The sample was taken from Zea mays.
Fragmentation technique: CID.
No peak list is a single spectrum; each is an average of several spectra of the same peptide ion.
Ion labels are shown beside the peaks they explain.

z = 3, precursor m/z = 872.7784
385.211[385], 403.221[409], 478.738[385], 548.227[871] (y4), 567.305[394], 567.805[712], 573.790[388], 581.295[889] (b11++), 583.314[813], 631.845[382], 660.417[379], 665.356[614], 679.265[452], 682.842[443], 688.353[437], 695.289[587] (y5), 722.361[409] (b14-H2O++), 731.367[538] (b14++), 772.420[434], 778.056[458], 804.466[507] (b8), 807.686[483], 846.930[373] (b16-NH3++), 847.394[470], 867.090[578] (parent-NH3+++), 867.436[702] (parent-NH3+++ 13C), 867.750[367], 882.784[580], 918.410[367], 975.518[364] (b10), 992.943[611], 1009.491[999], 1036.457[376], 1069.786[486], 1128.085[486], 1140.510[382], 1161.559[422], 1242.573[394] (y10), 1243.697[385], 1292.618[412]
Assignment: AQGLHILAGNWVNSFTLVFEDER
ID confidence: 0.90
Matched intensity: 31%; Cleavages seen: 7 of 22